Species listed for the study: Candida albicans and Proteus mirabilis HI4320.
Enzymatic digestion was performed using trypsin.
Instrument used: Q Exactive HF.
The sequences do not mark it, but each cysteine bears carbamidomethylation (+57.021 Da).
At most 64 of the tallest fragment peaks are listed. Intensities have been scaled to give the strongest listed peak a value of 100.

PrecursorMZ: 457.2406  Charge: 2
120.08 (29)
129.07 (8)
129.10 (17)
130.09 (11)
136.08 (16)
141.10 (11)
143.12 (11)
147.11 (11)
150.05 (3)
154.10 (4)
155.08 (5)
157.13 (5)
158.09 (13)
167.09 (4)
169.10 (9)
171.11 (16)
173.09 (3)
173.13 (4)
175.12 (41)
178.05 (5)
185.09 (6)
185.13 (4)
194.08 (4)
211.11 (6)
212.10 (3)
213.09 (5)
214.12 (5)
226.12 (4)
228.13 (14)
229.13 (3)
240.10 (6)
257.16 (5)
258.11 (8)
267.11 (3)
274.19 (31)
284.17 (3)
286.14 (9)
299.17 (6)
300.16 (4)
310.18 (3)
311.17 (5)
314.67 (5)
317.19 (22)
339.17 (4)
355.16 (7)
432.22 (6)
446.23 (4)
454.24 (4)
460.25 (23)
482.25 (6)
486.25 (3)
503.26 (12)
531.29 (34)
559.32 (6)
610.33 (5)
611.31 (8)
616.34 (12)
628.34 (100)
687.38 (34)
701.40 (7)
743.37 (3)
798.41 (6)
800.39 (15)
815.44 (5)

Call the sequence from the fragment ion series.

Precursor m/z 457.2406, charge 2+, neutral mass 912.467 Da.

Here is the y series, read from the C-terminus and starting from water plus a proton (19.018):
y1 175.12: +156.10 = R
y2 274.19: +99.07 = V
y? 460.25: +186.06 = a gap consistent with W, or A + D, or E + G
y? 531.29: +71.04 = A
y? 628.34: +97.05 = P
y? 743.37: +115.03 = D
y? 800.39: +57.02 = G
Between the last y ion and the whole peptide (MH+): 113.08 = L/I

b series, read from the N-terminus, beginning at a proton (1.007):
b2 171.11: +170.10 = a gap consistent with A + V, or G + L/I
b3 286.14: +115.03 = D

So far the sequence reads LGDPA[186.06]VR, with masses in place of the unread parts. Each L may be isoleucine.

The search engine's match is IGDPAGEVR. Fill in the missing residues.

186.06: GE, 186.064 by calculation
Total: 912.466 Da calculated, 912.467 Da from the precursor.

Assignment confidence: 99%
Explained peaks: 129.07 int AG | 141.10 int PA-CO | 143.12 a2 | 158.09 y1-NH3 | 169.10 int PA | 171.11 b2 | 175.12 y1 | 185.09 int DP-CO | 213.09 int DP | 226.12 int PAG | 240.10 int AGE-H2O | 257.16 y2-NH3 | 258.11 int AGE | 274.19 y2 | 286.14 b3 | 314.67 y6^2+ | 355.16 int PAGE | 460.25 y4 | 531.29 y5 | 610.33 y6-H2O | 611.31 y6-NH3 | 628.34 y6 | 743.37 y7 | 800.39 y8
Another precursor seems to contribute: VQALADAAR (2+), giving 228.13 b2 | 299.17 b3 | 317.19 y3 | 432.22 y4 | 503.26 y5 | 616.34 y6 | 687.38 y7 | 815.44 y8